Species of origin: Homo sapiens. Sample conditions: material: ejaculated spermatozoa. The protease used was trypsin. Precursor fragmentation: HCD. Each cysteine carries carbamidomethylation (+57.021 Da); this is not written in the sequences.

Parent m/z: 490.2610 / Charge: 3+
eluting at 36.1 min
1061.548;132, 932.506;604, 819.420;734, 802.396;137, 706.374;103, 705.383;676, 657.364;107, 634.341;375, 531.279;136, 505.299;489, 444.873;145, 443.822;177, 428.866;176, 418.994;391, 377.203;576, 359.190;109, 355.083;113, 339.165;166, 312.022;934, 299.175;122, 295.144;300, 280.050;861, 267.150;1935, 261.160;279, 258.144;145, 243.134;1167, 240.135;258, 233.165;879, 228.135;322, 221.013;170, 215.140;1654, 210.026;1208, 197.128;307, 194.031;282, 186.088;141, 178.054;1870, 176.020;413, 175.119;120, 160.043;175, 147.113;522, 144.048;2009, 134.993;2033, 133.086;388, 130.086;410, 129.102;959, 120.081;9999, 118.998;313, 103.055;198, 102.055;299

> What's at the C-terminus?
That is lysine (K).

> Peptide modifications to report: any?
No, none.

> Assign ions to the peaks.
147.11  y1
377.20  y3
505.30  y4
634.34  y5
705.38  y6
819.42  y7
932.51  y8
1061.55  y9
531.28  y9(2+)
295.14  b2
129.10  y1-H2O
130.09  y1-NH3
258.14  y2-H2O
359.19  y3-H2O
802.40  y7-NH3
267.15  a2
186.09  int. NA
215.14  int. LE-CO
228.14  int. LN
233.17  int. FL-CO
243.13  int. LE
261.16  int. FL
102.06  immonium E
120.08  immonium F

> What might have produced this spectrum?
- FFLELNAEKTEK (prob. 99%)